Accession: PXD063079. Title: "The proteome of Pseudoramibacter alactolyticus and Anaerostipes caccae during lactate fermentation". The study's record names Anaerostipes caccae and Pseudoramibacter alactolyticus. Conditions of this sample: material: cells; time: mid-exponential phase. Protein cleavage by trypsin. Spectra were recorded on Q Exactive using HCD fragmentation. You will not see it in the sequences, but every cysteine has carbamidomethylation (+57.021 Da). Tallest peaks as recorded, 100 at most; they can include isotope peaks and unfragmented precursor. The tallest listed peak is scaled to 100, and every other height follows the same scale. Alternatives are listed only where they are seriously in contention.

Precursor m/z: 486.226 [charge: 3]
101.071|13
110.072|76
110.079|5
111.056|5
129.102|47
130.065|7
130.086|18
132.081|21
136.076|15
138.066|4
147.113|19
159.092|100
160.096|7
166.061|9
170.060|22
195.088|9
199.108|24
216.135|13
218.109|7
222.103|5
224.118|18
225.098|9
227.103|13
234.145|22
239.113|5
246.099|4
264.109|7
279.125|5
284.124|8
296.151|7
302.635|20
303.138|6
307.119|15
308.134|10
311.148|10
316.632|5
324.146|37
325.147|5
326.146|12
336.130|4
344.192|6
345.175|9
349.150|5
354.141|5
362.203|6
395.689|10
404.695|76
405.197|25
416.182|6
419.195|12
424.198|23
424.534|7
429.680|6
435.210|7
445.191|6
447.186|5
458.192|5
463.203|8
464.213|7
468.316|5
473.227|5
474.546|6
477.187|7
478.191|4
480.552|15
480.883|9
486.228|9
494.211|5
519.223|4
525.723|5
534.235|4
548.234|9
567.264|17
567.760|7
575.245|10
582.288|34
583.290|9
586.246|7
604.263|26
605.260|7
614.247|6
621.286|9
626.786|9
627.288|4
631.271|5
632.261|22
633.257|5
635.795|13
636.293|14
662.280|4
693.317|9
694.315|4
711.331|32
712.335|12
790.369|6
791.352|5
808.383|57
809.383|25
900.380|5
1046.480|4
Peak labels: 147.113 is y1; 234.145 is y2; 362.203 is y3; 582.288 is y5; 711.331 is y6; 808.383 is y7; 404.695 is y7^2+; 473.227 is y8^2+; 567.264 is y10^2+; 635.795 is y11^2+; 424.198 is y11^3+; 324.146 is b2; 548.234 is b9^2+; 129.102 is y1-H2O; 130.086 is y1-NH3; 216.135 is y2-H2O; 344.192 is y3-H2O; 345.175 is y3-NH3; 693.317 is y6-H2O; 790.369 is y7-H2O; 791.352 is y7-NH3; 395.689 is y7-H2O^2+; 626.786 is y11-H2O^2+; 494.211 is b4-H2O; 631.271 is b5-H2O; 296.151 is a2; 480.552 is parent-NH3^3+; 486.228 is parent^3+; 199.108 is internal PE-CO; 225.098 is internal HS; 227.103 is internal PE; 239.113 is internal TH; 284.124 is internal PEG; 308.134 is internal HST-H2O; 326.146 is internal HST; 349.150 is internal GYQ; 447.186 is internal PEGY; 463.203 is internal HSTH; 478.191 is internal EGYQ; 575.245 is internal PEGYQ; 662.280 is internal PEGYQS; 101.071 is imm. Q; 110.072 is imm. H; 136.076 is imm. Y; 159.092 is imm. W; 160.096 is imm. W 13C; 325.147 is b2 13C; 405.197 is y7^2+ 13C; 424.534 is y11^3+ 13C; 480.883 is parent-NH3^3+ 13C; 583.290 is y5 13C; 627.288 is y11-H2O^2+ 13C; 636.293 is y11^2+ 13C; 694.315 is y6-H2O 13C; 712.335 is y6 13C; 809.383 is y7 13C
Shortlist: {"WHSTHPEGYQSK": "confident"}
Molecular formula: C65H89N19O20 | Bond coverage: 9 of 11 | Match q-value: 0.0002 | Source protein: UDP-glucose 4-epimerase (ANACAC_00998, B0MBH7) | Protein positions: 58-69 | Observed mass: 1455.656 Da | Order not fixed by the main ion series: S3-T4, G8-Y9